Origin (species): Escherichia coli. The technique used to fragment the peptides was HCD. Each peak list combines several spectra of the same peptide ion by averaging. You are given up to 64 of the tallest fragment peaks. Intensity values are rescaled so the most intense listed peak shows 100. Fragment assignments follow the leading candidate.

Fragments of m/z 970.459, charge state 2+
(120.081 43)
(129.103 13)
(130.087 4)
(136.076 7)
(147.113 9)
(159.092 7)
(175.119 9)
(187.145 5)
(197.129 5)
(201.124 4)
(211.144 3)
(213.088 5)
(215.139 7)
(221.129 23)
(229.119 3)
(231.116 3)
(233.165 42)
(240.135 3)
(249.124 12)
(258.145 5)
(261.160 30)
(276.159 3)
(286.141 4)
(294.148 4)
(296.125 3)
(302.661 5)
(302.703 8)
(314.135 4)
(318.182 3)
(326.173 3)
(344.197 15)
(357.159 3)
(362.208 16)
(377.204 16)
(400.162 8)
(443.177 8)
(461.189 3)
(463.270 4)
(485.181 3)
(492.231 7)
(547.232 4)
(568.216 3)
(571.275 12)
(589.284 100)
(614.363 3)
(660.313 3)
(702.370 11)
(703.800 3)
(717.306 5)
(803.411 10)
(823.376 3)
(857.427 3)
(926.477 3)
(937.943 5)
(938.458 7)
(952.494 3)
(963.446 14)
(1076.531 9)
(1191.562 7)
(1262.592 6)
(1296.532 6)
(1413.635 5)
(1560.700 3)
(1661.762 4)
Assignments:
imm F 120.08
y(1)-18 129.10
y(1)-17 130.09
y(1) 147.11
int(TL-28) 187.15
int(TL-18) 197.13
int(DI-28) 201.12
int(LP) 211.14
int(PD) 213.09
int(TL) 215.14
int(FT-28) 221.13
int(DI) 229.12
int(FT-18) 231.12
a(2) 233.17
int(FT) 249.12
y(2)-18 258.15
b(2) 261.16
y(2) 276.16
int(PDT-18) 296.13
int(PDT) 314.14
int(LPD) 326.17
b(3)-18 344.20
b(3) 362.21
y(3) 377.20
int(PDTE) 443.18
y(4) 492.23
y(5)-18 571.28
y(5) 589.28
b(5)-18 660.31
y(6) 702.37
y(7) 803.41
y(8) 963.45
y(9) 1076.53
y(10) 1191.56
y(11) 1262.59
y(13)-18 1560.70
y(14)-18 1661.76
Suggested sequence: LFTF(diox)HADIC(cam)TLPDTEK (confidence 99%)
Mods: dioxidation on F4 and carbamidomethylation on C9; Molecular formula: C86H130N20O29S; Cleavages seen: 13 of 15; Stretches of unproven order: L1-F2, F4-H5